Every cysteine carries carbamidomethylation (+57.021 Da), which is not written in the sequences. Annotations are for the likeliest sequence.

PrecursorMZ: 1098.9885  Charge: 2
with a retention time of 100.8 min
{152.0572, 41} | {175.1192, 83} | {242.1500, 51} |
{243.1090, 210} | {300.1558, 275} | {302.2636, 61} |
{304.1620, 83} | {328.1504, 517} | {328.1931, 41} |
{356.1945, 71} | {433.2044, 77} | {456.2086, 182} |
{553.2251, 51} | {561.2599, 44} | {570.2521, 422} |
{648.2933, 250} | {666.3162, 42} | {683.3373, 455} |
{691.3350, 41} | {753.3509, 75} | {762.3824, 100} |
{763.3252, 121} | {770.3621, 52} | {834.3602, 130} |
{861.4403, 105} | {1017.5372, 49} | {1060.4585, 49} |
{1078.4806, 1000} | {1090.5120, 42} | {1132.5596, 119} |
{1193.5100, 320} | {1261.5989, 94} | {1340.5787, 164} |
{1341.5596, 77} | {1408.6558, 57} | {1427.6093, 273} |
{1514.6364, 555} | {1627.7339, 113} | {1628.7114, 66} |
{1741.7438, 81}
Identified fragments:
- 175.1192: y(1)
- 304.1620: y(2)
- 433.2044: y(3)
- 561.2599: y(4)
- 648.2933: y(5)
- 763.3252: y(6)
- 834.3602: y(7)
- 1078.4806: y(9)
- 1193.5100: y(10)
- 1340.5787: y(11)
- 1427.6093: y(12)
- 1514.6364: y(13)
- 1627.7339: y(14)
- 328.1504: b(3)
- 456.2086: b(4)
- 570.2521: b(5)
- 683.3373: b(6)
- 770.3621: b(7)
- 553.2251: b(5)-NH3
- 666.3162: b(6)-NH3
- 300.1558: a(3)
- 242.1500: internal IQ
- 243.1090: internal QN
- 356.1945: internal IQN
What it could be:
1) [Acetyl]-GDIQNLSSFDPFADSQEER	0.99
PTMs: acetylation on the N-terminus
Formula: C93H137N25O37
Theoretical neutral mass: 2195.9607 Da
Explained intensity: 83%
Source protein: Eukaryotic translation initiation factor 1-SUI1 (EIF1, D7G2M4)
Organism: Ectocarpus siliculosus
Neutral mass: 2195.962 Da
Residues whose order the peaks leave open: G1-I3, P11-F12

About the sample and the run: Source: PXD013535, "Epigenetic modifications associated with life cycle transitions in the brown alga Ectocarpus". Organism of origin: Ectocarpus siliculosus. Sample details: strain: Ec32; material: histones from isolated nuclei; extract: acid-extracted histones, SDS-PAGE gel band, protease digest. Proteins were cut into peptides with trypsin. MS/MS on Q Exactive HF-X, fragmentation by HCD.